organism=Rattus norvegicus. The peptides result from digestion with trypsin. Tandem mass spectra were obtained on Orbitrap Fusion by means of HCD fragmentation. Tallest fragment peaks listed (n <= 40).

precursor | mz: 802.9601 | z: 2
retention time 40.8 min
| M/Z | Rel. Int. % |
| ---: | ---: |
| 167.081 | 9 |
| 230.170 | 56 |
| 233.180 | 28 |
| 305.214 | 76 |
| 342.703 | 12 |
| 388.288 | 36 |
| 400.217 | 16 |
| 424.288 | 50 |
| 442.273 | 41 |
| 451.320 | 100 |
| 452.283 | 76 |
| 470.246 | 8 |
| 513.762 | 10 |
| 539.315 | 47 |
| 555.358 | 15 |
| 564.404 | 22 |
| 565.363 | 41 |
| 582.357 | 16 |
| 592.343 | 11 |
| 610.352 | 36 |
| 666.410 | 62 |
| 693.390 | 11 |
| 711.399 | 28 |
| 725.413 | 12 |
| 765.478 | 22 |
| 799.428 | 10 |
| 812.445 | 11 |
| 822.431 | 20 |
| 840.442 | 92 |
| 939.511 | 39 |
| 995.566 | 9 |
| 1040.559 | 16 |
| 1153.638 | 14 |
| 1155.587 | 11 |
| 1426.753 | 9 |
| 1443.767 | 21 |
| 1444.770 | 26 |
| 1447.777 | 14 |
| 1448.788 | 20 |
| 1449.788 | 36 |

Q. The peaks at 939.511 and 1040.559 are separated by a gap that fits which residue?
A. The gap is 101.048, which matches threonine (T), residue mass 101.048.

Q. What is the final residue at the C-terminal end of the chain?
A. Lysine (K).

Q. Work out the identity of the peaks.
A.
y1: 451.320
y2: 565.363
y3: 666.410
y4: 765.478
y6: 995.566
y8: 1153.638
b1: 452.283
b2: 539.315
b3: 610.352
b4: 711.399
b5: 840.442
b6: 939.511
b7: 1040.559
b3-H2O: 592.343
b4-H2O: 693.390
b5-H2O: 822.431
a1: 424.288
a3: 582.357
a5: 812.445
whole tag: 305.214

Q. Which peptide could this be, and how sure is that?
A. [TMTpro]-FSATEVTNK[TMTpro] (confident, 99%)

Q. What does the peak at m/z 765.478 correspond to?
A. What appears at m/z 765.478 is y4, namely the last 4 residues (VTNK), charge 1+.

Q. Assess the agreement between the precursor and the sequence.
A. m/z (calc) = 802.9606; error = -0.6 ppm.

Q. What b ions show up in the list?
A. b1, b2, b3, b4, b5, b6 and b7.

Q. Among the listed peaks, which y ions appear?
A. y1, y2, y3, y4, y6 and y8.